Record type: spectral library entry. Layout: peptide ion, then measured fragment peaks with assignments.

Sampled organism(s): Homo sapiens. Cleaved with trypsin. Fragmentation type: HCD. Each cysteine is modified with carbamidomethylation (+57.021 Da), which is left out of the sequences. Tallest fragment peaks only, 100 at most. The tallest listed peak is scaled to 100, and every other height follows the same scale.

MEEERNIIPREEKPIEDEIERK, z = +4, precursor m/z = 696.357
217.133 8
225.098 10
230.059 9
276.065 17
303.214 13 y2
377.112 12
409.730 35
432.256 13 y3
437.707 15
451.705 8 b7++
456.292 8
545.341 29 y4
555.360 8
564.799 14 y9++
568.332 12
584.631 15 b14+++
612.994 40
622.325 12 b15+++
625.331 9
640.341 9 internal PREEK
649.860 20
656.007 8
656.340 12
659.831 8
660.082 15
660.330 14
661.314 11
664.334 71
664.583 93
674.383 42 y5
685.362 8
685.977 10
687.338 20
691.348 9
691.667 30
691.856 25 precursor-H2O++++
691.988 15
692.100 50 precursor-NH3++++
692.354 39 precursor-NH3++++ isotope
693.570 8
693.771 15
693.969 12
694.174 12
703.684 20 b17+++
705.365 11
713.889 30
715.871 7
716.368 8
716.619 9
737.388 8
747.029 8
763.870 11 b12++
769.400 9
772.387 19 y6-NH3
774.400 28
777.923 27
789.418 61 y6
802.427 7
820.410 7
827.424 7 y13-NH3++
827.915 61 b13++
834.443 19
834.689 19
838.940 7
839.189 7
841.423 7
844.415 17
849.427 8
850.477 16
857.938 50
867.454 11
875.951 8 y14-NH3++
878.784 7
879.768 8
883.435 11
884.453 23
885.772 9
888.467 21
892.437 10
899.451 8
900.444 14 y7-H2O
902.403 30 b7
908.463 100
918.453 83 y7
921.473 13
931.493 11
932.986 12 b15++
954.493 13
955.144 10
965.976 25
983.520 13
984.491 8
985.470 8
997.494 7
998.009 12
1015.491 10 b8
1031.538 11 y8
1055.520 20
1056.527 33
1128.591 7 y9
Reliability: 99%

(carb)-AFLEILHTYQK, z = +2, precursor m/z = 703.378
101.071 6 Imm-Q
102.055 4 Imm-E
103.055 2
110.072 14 Imm-H
115.051 2 b1
115.087 2
120.081 100 Imm-F
129.102 17 y1-H2O
130.086 10 y1-NH3
136.076 12 Imm-Y
147.113 16 y1
159.092 5
169.133 2
183.151 2
187.144 2
191.118 8
197.129 4
201.124 2
211.144 2
215.139 2 internal LE-CO
217.082 2
219.113 10
233.165 8 internal FL-CO
234.124 2 a2
239.115 4 internal HT
243.134 11 internal LE
245.077 1
251.151 4 internal LH
257.160 4 y2-H2O
258.145 7 y2-NH3
261.159 6 internal FL
262.119 57 b2
275.172 5 y2
292.130 4 internal YQ
298.182 2
301.187 6
346.709 2
347.209 9 a3
352.200 2 internal LHT
375.202 22 b3
390.203 10 internal FLE
438.235 9 y3
451.757 2 y7++
461.238 3
485.308 2
493.277 2 internal EILH
498.303 2
504.244 22 b4
516.276 3 y8++
530.235 1 internal HTYQ
539.284 18 y4
572.823 6 y9++
573.321 6 y9++ isotope
576.315 3
594.330 2
606.301 2
610.361 4
617.327 9 b5
619.285 4
628.349 2
643.317 2
646.357 5 y10++
658.332 6 y5-H2O
676.341 28 y5
681.873 6
695.364 3
721.355 4
756.406 2
758.405 2
771.407 4
774.401 1
789.427 30 y6
846.419 2
865.455 6
867.453 4
882.462 1
884.506 2 y7-H2O
885.458 5
892.509 2
902.512 23 y7
920.516 4
921.507 2
945.471 2
951.500 2
968.520 6 b8
973.472 2
974.492 2
998.518 1
1013.548 10 y8-H2O
1014.538 7
1031.552 38 y8
1093.092 2
1099.561 7
1113.568 2 b9-H2O
1128.623 2
1144.640 15 y9
1198.602 4
1216.591 1
1217.624 2
1260.605 1
Reliability: 99%